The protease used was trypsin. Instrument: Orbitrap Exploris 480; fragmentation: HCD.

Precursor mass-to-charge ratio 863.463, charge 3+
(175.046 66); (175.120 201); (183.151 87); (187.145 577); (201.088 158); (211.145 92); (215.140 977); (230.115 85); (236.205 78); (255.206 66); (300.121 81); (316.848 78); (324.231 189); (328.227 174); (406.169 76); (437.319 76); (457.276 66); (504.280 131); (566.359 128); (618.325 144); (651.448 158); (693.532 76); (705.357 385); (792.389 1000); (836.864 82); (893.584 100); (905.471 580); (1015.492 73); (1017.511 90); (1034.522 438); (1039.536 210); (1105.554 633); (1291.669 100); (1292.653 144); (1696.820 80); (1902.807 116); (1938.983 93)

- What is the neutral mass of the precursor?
  The expression (m/z − 1.00728) × 3 evaluates to 2587.367 Da.

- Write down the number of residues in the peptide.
  A total of 24 residues.

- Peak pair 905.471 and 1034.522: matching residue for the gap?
  For a gap of 129.051, the match is glutamate (E), with residue mass 129.043.

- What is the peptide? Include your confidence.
  1) TLLPLLLESSTESVAEISSNSLER, probability 0.99

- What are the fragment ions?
  175.12,y1
183.15,int(LP-CO)
187.15,a2
201.09,int(AE)
211.15,int(LP)
215.14,b2
324.23,int(LLP)
328.23,b3
504.28,y4
566.36,int(PLLLE)
618.33,y5
651.45,b6
705.36,y6
792.39,y7
893.58,b8
905.47,y8
1017.51,y19-NH3++
1034.52,y9
1105.55,y10
1291.67,y12

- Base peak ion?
  The identity of the m/z 792.389 peak is y7: the last 7 residues (SSNSLER), charge 1+.

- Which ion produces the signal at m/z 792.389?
  The peak at m/z 792.389 is assigned to y7, which represents the last 7 residues (SSNSLER), charge 1+.

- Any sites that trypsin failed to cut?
  There are none.